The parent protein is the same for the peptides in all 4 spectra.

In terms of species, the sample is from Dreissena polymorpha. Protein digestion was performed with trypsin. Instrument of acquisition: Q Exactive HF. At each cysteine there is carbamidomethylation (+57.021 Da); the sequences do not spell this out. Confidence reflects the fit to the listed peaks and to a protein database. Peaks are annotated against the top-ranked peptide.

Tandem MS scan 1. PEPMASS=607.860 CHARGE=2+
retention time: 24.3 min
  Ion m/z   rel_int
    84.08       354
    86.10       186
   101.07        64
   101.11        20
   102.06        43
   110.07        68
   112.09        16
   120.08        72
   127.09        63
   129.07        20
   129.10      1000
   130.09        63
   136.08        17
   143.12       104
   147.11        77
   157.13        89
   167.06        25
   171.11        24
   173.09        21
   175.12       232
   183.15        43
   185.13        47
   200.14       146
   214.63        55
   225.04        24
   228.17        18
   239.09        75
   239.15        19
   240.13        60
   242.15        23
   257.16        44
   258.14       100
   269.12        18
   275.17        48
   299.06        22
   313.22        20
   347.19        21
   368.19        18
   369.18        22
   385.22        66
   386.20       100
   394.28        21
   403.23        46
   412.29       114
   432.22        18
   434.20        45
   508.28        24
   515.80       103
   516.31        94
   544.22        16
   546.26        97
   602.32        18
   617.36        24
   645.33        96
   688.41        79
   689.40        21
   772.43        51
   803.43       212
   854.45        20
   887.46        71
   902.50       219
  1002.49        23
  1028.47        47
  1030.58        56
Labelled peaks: [(129.10, "y1-H2O"), (84.08, "Imm-K-NH3"), (902.50, "y8"), (803.43, "y7"), (86.10, "Imm-L/I"), (412.29, "b4"), (515.80, "y9++"), (258.14, "y2-NH3"), (386.20, "y3-NH3"), (516.31, "y4"), (157.13, "a2"), (688.41, "y6"), (147.11, "y1"), (385.22, "y3-H2O"), (101.07, "Imm-Q"), (130.09, "y1-NH3"), (1030.58, "y9"), (275.17, "y2"), (185.13, "b2"), (403.23, "y3"), (257.16, "y2-H2O"), (617.36, "y5"), (394.28, "b4-H2O"), (101.11, "Imm-K"), (313.22, "b3")]
Proposed sequence: LAKVDATIQQK
P(correct): 0.99
Other contenders: none in contention

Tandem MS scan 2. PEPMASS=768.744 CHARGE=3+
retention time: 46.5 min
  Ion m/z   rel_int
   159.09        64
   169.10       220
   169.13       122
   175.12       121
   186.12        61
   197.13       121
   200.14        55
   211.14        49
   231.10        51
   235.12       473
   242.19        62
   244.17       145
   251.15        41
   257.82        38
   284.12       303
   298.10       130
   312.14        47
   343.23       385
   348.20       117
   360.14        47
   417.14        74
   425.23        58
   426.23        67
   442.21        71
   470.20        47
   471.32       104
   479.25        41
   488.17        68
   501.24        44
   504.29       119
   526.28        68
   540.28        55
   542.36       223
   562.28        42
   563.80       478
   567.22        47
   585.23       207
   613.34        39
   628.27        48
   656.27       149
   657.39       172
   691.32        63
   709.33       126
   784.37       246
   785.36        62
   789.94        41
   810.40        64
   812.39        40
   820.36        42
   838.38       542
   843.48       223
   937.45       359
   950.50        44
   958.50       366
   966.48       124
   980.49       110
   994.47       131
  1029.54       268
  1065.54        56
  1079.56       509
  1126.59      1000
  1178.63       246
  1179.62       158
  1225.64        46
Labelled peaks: [(1126.59, "y10"), (1079.56, "b9"), (563.80, "y10++"), (235.12, "int(PH)"), (343.23, "y3"), (958.50, "y8"), (284.12, "int(PAD)"), (1029.54, "y9"), (1178.63, "b10"), (542.36, "y5"), (843.48, "y7"), (169.10, "int(PA)"), (585.23, "int(PADWD)"), (657.39, "y6"), (709.33, "int(PHLMTE)"), (169.13, "int(VP-CO)"), (197.13, "int(VP)"), (348.20, "int(PHL)"), (471.32, "y4"), (417.14, "int(DWD)"), (488.17, "int(ADWD)"), (159.09, "Imm-W"), (242.19, "b2"), (200.14, "int(AK)"), (540.28, "b9++"), (231.10, "int(TE)"), (360.14, "int(TEE)"), (1225.64, "y11"), (950.50, "b8"), (479.25, "int(PHLM)"), (251.15, "int(HL)"), (613.34, "y11++")]
Proposed sequence: IKPHLMTEEVPADWDAKPVK
P(correct): 0.99
Other contenders: none in contention

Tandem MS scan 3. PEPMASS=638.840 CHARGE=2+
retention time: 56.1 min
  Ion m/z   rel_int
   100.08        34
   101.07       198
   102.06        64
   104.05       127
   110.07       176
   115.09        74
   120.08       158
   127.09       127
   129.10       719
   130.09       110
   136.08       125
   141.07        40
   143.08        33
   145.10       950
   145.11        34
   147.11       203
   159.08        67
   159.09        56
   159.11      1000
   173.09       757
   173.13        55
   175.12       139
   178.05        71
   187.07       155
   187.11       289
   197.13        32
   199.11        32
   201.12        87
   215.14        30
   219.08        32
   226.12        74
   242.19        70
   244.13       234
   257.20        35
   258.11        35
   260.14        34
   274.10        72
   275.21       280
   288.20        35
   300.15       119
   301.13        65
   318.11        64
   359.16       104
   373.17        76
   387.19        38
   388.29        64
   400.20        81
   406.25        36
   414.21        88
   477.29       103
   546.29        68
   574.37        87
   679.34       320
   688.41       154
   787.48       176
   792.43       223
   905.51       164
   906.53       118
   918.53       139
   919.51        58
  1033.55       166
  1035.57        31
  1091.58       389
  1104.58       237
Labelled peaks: [(145.10, "a2"), (173.09, "b2"), (129.10, "y1-H2O"), (275.21, "y2"), (1104.58, "y9"), (244.13, "b3"), (147.11, "y1"), (787.48, "y6"), (1033.55, "y8"), (688.41, "y5"), (918.53, "y7"), (104.05, "Imm-M"), (130.09, "y1-NH3"), (359.16, "b4"), (574.37, "y4"), (400.20, "int(VNW)"), (226.12, "b3-H2O"), (318.11, "int(ADM)"), (388.29, "y3"), (159.09, "Imm-W"), (258.11, "int(AAD)"), (257.20, "y2-H2O")]
Proposed sequence: TAADMVNWLKK
P(correct): 0.99
Other contenders: none in contention

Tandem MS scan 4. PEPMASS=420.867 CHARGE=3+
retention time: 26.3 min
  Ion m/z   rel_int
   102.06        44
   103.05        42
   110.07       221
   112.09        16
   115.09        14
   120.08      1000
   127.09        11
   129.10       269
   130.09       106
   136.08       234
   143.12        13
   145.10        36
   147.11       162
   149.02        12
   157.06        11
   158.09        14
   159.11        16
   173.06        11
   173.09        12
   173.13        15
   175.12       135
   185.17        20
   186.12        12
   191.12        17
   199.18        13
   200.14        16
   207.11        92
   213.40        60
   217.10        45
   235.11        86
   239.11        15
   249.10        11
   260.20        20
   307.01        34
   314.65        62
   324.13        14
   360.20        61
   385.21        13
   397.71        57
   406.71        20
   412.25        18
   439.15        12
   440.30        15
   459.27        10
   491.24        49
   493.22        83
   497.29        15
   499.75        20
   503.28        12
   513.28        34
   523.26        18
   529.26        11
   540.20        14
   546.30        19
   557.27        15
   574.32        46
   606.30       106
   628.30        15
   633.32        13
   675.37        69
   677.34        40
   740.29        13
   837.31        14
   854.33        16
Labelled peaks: [(120.08, "Imm-F"), (129.10, "y1-H2O"), (110.07, "Imm-H"), (147.11, "y1"), (130.09, "y1-NH3"), (235.11, "a2"), (675.37, "y6"), (397.71, "y7-H2O++"), (491.24, "y9-NH3++"), (574.32, "y5"), (102.06, "Imm-E"), (145.10, "int(TA-CO)"), (260.20, "y2"), (406.71, "y7++"), (499.75, "y9++"), (239.11, "int(HT)"), (557.27, "y10++"), (740.29, "b7-H2O"), (503.28, "y4"), (173.09, "int(TA)"), (173.06, "int(DG)")]
Proposed sequence: FDGEHTAENLK
P(correct): 0.99
Other contenders: none in contention

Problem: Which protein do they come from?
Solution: Protein disulfide-isomerase (DPMN_032325, A0A9D4M3R1).

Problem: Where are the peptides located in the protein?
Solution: LAKVDATIQQK (79-89), TAADMVNWLKK (118-128), FDGEHTAENLK (213-223), IKPHLMTEEVPADWDAKPVK (347-366).

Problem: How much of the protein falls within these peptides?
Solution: The coverage comes to 53 of 505 residues, or 10%.